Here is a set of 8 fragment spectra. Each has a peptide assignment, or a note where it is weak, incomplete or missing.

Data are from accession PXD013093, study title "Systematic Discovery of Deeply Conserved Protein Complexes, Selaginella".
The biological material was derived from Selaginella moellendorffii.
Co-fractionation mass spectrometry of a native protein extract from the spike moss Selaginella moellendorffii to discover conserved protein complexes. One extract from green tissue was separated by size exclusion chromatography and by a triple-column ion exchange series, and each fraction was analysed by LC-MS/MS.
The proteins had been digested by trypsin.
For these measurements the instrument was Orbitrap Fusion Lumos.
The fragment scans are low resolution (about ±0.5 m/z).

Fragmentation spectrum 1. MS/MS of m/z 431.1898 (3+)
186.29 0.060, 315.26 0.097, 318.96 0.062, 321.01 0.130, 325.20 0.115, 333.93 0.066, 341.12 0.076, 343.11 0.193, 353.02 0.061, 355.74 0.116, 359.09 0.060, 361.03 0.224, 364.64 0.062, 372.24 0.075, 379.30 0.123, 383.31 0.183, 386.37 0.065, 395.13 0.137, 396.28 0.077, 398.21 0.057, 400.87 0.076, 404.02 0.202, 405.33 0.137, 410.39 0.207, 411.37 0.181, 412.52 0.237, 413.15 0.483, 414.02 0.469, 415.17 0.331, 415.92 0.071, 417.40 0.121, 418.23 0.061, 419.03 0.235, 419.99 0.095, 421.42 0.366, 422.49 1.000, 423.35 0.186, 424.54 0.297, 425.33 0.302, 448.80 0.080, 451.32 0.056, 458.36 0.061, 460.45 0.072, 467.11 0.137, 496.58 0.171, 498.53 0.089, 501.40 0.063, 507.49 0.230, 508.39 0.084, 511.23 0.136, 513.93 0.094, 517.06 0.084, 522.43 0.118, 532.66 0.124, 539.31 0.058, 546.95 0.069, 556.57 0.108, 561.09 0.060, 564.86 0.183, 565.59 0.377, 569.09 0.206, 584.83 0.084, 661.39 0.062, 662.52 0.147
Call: YDEVTQFM[+15.9949]DK (80%); another sequence or form (20%)
Precursor neutral mass: 1290.548 Da
Assignments: 425.33 is precursor-H2O³⁺ | 564.86 is y_9²⁺

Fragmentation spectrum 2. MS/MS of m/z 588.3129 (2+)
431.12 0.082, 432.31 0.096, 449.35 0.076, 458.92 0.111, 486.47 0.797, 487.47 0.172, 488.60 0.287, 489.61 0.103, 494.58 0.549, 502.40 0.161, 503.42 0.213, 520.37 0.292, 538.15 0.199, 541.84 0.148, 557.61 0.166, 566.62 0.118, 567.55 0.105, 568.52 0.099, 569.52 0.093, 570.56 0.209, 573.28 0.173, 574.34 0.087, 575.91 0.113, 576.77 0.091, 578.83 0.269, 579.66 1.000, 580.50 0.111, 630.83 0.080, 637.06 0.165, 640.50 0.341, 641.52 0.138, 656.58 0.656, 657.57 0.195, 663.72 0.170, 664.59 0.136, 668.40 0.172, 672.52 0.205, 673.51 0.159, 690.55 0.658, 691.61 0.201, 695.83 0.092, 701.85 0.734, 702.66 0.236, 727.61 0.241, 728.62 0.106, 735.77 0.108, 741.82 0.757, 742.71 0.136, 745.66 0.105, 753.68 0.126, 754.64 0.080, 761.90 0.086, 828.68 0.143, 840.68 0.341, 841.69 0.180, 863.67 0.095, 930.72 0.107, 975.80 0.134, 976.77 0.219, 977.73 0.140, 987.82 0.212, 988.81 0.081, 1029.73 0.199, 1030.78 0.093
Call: TSFSIHAWVK (99%)
Molecular formula: C56H82N14O14 | Calculated monoisotopic mass: 1174.6135 Da | Precursor neutral mass: 1174.611 Da
Assignments: 432.31 is y_3 | 486.47 is y_4-NH3 | 487.47 is y_4-NH3 13C | 494.58 is y_8²⁺ | 503.42 is y_4 | 538.15 is y_9²⁺ | 579.66 is precursor-H2O²⁺ | 640.50 is y_5 | 641.52 is y_5 13C | 753.68 is y_6 | 754.64 is y_6 13C | 840.68 is y_7 | 841.69 is y_7 13C | 987.82 is y_8 | 988.81 is y_8 13C | 1029.73 is b_9 | 1030.78 is b_9 13C

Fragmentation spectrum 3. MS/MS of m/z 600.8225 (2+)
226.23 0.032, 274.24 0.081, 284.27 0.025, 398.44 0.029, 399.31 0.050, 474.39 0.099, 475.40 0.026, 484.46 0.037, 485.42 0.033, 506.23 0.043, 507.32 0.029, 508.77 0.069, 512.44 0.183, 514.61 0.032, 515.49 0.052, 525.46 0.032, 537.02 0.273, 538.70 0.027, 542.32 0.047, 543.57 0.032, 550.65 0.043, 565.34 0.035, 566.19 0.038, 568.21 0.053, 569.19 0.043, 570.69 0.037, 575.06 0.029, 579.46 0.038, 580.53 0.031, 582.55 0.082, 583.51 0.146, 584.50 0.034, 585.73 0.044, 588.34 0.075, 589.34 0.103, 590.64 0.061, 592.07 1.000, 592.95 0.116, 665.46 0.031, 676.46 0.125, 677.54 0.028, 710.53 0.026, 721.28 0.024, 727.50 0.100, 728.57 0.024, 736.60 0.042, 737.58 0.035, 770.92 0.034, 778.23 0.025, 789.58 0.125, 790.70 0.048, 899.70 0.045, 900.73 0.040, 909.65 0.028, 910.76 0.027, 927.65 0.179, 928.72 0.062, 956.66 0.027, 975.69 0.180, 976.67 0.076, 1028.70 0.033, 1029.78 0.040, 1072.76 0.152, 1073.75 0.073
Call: KPWISDAEVR (99%)
Molecular formula: C54H85N15O16 | Calculated monoisotopic mass: 1199.6299 Da | Protein match: Heat shock 70 kDa protein 17 (SELMODRAFT_102691, D8RVG4) | Precursor neutral mass: 1199.630 Da
Assignments: 226.23 is b_2 | 274.24 is y_2 | 474.39 is y_4 | 475.40 is y_4 13C | 525.46 is b_4 | 537.02 is y_9²⁺ | 589.34 is y_5 | 592.07 is precursor-H2O²⁺ | 676.46 is y_6 | 677.54 is y_6 13C | 710.53 is b_6-NH3 | 727.50 is b_6 | 728.57 is b_6 13C | 789.58 is y_7 | 790.70 is y_7 13C | 909.65 is b_8-H2O | 927.65 is b_8 | 928.72 is b_8 13C | 975.69 is y_8 | 976.67 is y_8 13C | 1072.76 is y_9 | 1073.75 is y_9 13C

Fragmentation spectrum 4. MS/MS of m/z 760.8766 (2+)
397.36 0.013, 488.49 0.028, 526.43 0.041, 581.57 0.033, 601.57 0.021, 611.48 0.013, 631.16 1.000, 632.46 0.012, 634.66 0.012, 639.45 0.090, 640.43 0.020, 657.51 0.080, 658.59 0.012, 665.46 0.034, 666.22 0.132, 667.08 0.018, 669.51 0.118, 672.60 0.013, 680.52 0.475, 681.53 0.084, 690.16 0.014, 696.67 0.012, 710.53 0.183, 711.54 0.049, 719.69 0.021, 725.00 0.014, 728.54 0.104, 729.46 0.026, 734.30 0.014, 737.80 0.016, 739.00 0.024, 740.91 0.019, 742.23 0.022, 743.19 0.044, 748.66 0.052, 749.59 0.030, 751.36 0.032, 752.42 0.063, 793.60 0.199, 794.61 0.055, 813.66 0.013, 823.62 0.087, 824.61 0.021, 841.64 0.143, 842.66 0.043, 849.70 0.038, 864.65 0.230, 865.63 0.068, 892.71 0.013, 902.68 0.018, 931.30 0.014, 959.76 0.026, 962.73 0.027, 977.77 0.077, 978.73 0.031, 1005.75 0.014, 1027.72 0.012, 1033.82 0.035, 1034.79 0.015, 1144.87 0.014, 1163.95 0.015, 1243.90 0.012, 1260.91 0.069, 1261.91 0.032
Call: EMPWLAIPFSDSK (99%)
Molecular formula: C71H105N15O20S | Calculated monoisotopic mass: 1519.7381 Da | Precursor neutral mass: 1519.739 Da
Assignments: 526.43 is b_4-H2O | 631.16 is y_11²⁺ | 639.45 is b_5-H2O | 657.51 is b_5 | 658.59 is b_5 13C | 680.52 is y_6 | 681.53 is y_6 13C | 710.53 is b_6-H2O | 728.54 is b_6 | 729.46 is b_6 13C | 793.60 is y_7 | 794.61 is y_7 13C | 823.62 is b_7-H2O | 841.64 is b_7 | 842.66 is b_7 13C | 864.65 is y_8 | 865.63 is y_8 13C | 959.76 is y_9-H2O | 977.77 is y_9 | 978.73 is y_9 13C | 1260.91 is y_11 | 1261.91 is y_11 13C

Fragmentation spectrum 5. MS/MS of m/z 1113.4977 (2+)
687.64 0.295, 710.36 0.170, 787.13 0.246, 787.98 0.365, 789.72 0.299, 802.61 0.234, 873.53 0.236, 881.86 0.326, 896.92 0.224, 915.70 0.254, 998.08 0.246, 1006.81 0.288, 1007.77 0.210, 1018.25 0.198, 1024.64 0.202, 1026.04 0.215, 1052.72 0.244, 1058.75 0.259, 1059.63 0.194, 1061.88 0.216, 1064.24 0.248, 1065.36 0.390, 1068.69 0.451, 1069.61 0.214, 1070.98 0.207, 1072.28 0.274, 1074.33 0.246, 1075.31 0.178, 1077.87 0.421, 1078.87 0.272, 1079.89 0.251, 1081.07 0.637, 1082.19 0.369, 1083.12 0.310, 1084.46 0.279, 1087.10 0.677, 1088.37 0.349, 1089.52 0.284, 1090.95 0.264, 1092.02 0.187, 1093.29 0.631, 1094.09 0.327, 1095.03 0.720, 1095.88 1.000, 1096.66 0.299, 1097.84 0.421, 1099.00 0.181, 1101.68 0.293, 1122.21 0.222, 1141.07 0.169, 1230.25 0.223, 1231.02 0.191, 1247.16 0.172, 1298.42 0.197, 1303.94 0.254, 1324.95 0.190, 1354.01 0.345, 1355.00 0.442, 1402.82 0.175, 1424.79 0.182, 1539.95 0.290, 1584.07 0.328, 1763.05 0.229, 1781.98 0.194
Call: MTGSEHNDEFYIDEIGNVR (90%)
Molecular formula: C94H140N26O35S | Calculated monoisotopic mass: 2224.9695 Da | Precursor neutral mass: 2224.981 Da
Assignments: 687.64 is y_6 | 802.61 is y_7 | 915.70 is y_8 | 1061.88 is y_9-NH3 | 1355.00 is y_11 | 1424.79 is b_12 | 1539.95 is b_13 | 1584.07 is y_13 | 1781.98 is b_15

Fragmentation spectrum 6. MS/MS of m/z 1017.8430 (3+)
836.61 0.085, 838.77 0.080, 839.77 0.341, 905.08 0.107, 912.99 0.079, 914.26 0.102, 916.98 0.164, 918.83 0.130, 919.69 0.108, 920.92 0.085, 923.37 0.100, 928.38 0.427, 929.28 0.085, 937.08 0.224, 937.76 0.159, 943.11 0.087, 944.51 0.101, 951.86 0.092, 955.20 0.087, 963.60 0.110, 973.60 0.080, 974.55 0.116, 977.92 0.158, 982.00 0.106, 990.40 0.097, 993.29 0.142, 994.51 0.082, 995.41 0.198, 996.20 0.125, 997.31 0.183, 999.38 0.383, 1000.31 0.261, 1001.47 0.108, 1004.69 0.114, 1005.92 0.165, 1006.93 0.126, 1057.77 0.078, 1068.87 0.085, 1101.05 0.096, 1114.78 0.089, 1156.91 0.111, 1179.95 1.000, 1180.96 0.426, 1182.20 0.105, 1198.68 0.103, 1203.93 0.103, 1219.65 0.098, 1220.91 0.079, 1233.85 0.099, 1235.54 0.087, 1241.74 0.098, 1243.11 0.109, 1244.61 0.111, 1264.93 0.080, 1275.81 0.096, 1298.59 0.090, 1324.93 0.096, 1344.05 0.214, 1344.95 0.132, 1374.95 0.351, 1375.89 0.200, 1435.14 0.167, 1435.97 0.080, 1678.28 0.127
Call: AVYHM[+15.9949]PTTENDVPSNSIPLALQSLFYK (90%)
Molecular formula: C138H211N33O43S | Calculated monoisotopic mass: 3050.5059 Da | Precursor neutral mass: 3050.507 Da
Assignments: 839.77 is y_15²⁺ | 928.38 is b_17-H2O²⁺ | 937.08 is b_17²⁺ | 1179.95 is y_10 | 1180.96 is y_10 13C | 1275.81 is b_11 | 1298.59 is b_24²⁺ | 1374.95 is b_12 | 1375.89 is b_12 13C | 1678.28 is y_15

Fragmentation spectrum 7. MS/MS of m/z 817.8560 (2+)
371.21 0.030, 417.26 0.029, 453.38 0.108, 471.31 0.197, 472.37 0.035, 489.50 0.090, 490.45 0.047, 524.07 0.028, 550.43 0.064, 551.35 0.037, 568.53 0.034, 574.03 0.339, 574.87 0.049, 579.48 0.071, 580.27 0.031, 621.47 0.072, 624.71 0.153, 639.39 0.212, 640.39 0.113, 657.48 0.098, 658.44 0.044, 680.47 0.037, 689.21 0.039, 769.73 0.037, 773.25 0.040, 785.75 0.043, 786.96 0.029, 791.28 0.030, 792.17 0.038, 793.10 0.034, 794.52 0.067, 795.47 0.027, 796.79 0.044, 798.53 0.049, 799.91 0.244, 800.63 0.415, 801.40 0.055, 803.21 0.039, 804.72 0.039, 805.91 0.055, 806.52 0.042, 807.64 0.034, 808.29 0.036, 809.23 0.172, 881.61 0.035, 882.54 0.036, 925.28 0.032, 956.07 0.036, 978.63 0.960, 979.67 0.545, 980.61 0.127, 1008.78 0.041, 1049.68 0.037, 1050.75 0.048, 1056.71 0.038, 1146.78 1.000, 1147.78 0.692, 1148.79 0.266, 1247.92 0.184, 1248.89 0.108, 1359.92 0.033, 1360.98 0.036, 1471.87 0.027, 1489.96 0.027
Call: EEETPAPSSQSSEEK (99%)
Molecular formula: C65H103N17O32 | Calculated monoisotopic mass: 1633.6955 Da | Precursor neutral mass: 1633.697 Da
Assignments: 471.31 is b_4-H2O | 489.50 is b_4 | 568.53 is b_5-H2O | 574.03 is y_11²⁺ | 579.48 is y_5 | 624.71 is y_12²⁺ | 639.39 is b_6-H2O | 640.39 is b_6-H2O 13C | 657.48 is b_6 | 658.44 is b_6 13C | 794.52 is y_7 | 795.47 is y_7 13C | 809.23 is precursor-H2O²⁺ | 881.61 is y_8 | 978.63 is y_9 | 979.67 is y_9 13C | 1049.68 is y_10 | 1056.71 is b_10 | 1146.78 is y_11 | 1147.78 is y_11 13C | 1247.92 is y_12 | 1248.89 is y_12 13C | 1471.87 is b_14-NH3

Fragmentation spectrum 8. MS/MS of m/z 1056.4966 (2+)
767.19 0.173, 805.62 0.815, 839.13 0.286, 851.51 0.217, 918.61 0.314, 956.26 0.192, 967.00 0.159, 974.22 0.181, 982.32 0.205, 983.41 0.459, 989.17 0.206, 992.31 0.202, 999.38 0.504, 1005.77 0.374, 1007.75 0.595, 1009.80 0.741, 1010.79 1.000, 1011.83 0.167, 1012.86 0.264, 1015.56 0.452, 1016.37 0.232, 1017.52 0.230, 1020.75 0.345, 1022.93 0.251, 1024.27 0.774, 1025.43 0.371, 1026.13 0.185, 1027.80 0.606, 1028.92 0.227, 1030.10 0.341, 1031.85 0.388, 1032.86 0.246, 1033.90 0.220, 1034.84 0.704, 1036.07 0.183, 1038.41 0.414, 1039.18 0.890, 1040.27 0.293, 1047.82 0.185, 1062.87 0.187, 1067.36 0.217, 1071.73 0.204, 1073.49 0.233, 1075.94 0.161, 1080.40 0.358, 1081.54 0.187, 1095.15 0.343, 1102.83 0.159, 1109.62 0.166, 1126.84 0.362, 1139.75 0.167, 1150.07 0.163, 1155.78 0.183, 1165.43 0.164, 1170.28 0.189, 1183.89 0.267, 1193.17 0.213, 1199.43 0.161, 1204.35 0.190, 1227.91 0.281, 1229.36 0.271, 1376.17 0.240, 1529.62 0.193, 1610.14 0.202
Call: DSGGADGPVETVSTQQDIHAK (90%)
Molecular formula: C86H138N26O36 | Calculated monoisotopic mass: 2110.9767 Da | Protein match: NTF2 domain-containing protein (SELMODRAFT_7969, D8QRC6) | Precursor neutral mass: 2110.979 Da
Assignments: 805.62 is y_15²⁺ | 999.38 is y_20²⁺ | 1027.80 is y_9 | 1028.92 is y_9 13C | 1047.82 is precursor-H2O²⁺ | 1126.84 is y_10 | 1227.91 is y_11 | 1610.14 is y_15